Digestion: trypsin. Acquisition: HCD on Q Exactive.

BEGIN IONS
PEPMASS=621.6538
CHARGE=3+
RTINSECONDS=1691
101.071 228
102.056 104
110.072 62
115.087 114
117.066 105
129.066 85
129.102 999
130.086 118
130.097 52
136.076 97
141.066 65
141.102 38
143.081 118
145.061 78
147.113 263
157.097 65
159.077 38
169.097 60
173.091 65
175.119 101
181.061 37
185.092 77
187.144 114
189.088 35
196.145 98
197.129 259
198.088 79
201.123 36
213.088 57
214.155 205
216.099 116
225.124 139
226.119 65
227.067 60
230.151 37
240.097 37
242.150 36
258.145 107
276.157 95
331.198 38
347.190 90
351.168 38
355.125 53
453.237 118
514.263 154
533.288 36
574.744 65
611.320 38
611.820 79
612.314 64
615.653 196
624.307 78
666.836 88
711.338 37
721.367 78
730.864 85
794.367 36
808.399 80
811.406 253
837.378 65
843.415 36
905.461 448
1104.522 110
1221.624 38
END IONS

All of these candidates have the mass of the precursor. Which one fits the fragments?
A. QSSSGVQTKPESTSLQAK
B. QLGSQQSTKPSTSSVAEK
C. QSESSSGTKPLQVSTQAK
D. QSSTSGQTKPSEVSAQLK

B, namely QLGSQQSTKPSTSSVAEK. Compare the matched b and y ions: 3 for A, 13 for B, 2 for C and 3 for D.

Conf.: 0.99
Ions assigned: 129.102: y1-H2O, 905.461: y9, 147.113: y1, 811.406: y16^2, 101.071: a1, 214.155: a2, 615.653: parent-H2O^3, 514.263: b5, 225.124: b2-NH3, 453.237: y9^2, 130.086: y1-NH3, 216.099: int. SQ, 258.145: y2-H2O, 117.066: int. GS-CO, 102.056: immonium E, 276.157: y2, 347.190: y3, 666.836: y13-NH3^2, 730.864: y14-NH3^2, 808.399: y8, 198.088: int. SQ-H2O, 721.367: y7, 624.307: b6-H2O, 145.061: int. GS, 185.092: int. PS, 157.097: int. PS-CO, 1221.624: y12, 611.320: y12^2, 711.338: b7-H2O, 230.151: int. TK, 533.288: y5, 242.150: b2, 189.088: int. ST